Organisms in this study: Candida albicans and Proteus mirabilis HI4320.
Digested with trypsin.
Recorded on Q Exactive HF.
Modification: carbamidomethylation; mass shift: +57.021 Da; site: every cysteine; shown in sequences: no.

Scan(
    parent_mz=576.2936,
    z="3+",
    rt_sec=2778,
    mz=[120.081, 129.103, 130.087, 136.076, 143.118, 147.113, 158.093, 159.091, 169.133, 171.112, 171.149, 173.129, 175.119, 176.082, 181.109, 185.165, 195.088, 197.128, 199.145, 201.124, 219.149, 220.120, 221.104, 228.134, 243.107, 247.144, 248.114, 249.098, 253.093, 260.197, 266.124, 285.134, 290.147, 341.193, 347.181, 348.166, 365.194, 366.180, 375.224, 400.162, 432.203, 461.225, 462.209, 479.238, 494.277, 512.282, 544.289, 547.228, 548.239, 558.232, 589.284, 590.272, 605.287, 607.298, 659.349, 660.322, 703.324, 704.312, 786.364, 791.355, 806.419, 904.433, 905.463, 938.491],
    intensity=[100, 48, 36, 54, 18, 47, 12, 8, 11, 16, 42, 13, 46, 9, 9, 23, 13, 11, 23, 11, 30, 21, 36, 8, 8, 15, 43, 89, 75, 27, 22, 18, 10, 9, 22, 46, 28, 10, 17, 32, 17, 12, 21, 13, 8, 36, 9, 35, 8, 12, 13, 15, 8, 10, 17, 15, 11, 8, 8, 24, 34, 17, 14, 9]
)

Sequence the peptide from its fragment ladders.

Precursor: m/z 576.2936; charge: 3+; neutral mass: 1725.859 Da.

Here is the y series, read from the C-terminus and starting from water plus a proton (19.018):
y1 147.113: +128.095 = K
y2 260.197: +113.084 = L/I
y3 375.224: +115.027 = D
y4 512.282: +137.058 = H
y5 659.349: +147.067 = F
y6 806.419: +147.070 = F
MH+ exceeds the last y ion by 920.45, corresponding to an open gap

Reading the b ions from the N-terminus, with a proton (1.007) as the start:
b2 266.124: +265.117 = a mass that would fit H + Q
b3 365.194: +99.070 = V
b4 479.238: +114.044 = N
b5 607.298: +128.060 = Q

Across the two ladders, b 607.298 to the complement of y 806.419: 314.16 = a mass that would fit K + W, or Q + W

Partial sequence: {265.117}VNQ{314.16}FFHDLK. Read L as L or I.

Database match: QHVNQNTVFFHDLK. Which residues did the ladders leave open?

265.117: QH, 265.117 by calculation
314.16: NTV, 314.159 by calculation
The peptide's calculated mass is 1725.859 Da.

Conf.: firm, 99%
Fragment matches: 120.081 (immonium F); 129.103 (y1-H2O); 130.087 (y1-NH3); 147.113 (y1); 173.129 (internal TV-CO); 201.124 (internal TV); 219.149 (internal VF-CO); 243.107 (internal NQ); 247.144 (internal VF); 248.114 (b2-H2O); 249.098 (b2-NH3); 253.093 (internal HD); 260.197 (y2); 266.124 (b2); 285.134 (internal FH); 347.181 (b3-H2O); 348.166 (b3-NH3); 365.194 (b3); 366.180 (internal HDL); 375.224 (y3); 400.162 (internal FHD); 432.203 (internal FFH); 461.225 (b8 2+); 462.209 (b4-NH3); 479.238 (b4); 494.277 (y4-H2O); 512.282 (y4); 547.228 (internal FFHD); 589.284 (b5-H2O); 590.272 (b5-NH3); 607.298 (b5); 659.349 (y5); 703.324 (b6-H2O); 704.312 (b6-NH3); 806.419 (y6); 904.433 (b8-NH3)